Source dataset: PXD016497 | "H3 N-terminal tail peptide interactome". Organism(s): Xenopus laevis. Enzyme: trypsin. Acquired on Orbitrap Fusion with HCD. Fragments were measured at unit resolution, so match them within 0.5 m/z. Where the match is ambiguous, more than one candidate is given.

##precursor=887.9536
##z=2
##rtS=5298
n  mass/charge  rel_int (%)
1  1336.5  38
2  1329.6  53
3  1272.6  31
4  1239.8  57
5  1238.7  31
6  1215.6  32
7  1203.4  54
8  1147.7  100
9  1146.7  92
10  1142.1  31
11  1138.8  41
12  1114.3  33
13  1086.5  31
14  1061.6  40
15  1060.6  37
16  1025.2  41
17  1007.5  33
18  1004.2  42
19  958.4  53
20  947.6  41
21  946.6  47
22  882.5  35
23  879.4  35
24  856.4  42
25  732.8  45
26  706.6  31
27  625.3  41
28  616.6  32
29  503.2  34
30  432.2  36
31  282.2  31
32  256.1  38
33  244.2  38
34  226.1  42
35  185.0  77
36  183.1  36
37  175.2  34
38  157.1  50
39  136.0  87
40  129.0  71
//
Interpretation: YFTDAGLKELAEYVR (confident, 99%)
Modifications: none
Formula: C82H123N19O25
Calculated mass: 1773.8938 Da
Protein match: eIF5-mimic protein 2 (bzw1.S, A0A1L8EPX6)
Neutral mass: 1773.893 Da
Residues the ladder does not order: Y1-F2, T3-L7, K8-V14
What each peak is: [(157.1, "y1-H2O"), (175.2, "y1"), (732.8, "y13++"), (1007.5, "y8")]